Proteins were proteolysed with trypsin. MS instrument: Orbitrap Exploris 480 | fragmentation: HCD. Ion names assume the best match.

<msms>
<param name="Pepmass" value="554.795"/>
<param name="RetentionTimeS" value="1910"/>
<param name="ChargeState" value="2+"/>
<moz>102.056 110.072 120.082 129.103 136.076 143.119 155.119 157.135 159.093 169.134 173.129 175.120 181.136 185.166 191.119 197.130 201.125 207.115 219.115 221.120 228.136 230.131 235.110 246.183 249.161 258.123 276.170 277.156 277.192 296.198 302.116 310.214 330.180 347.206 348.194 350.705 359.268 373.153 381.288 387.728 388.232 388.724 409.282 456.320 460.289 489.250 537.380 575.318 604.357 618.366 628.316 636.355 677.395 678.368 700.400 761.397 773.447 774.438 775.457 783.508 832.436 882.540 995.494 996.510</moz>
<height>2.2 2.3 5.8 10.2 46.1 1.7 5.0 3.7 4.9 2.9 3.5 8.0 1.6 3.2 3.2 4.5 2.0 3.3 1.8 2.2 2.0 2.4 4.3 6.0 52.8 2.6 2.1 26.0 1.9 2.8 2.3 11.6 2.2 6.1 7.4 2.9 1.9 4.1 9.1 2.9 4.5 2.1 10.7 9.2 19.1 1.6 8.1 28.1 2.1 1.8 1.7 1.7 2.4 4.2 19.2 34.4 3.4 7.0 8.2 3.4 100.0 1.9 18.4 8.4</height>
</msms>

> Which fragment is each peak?
y1 175.12, y2 276.17, y3 347.21, y4 460.29, y5 575.32, y6 761.40, y7 832.44, y8 995.49, b2 277.16, b3 348.19, y8-H2O²⁺ 489.25, b3-H2O 330.18, a2 249.16, int. YA-CO 207.12, int. AW-CO 230.13, int. YA 235.11, int. AW 258.12, int. WD 302.12, int. AWD 373.15, imm. Y 136.08, imm. W 159.09

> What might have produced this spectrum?
LYAWDLATR - 99%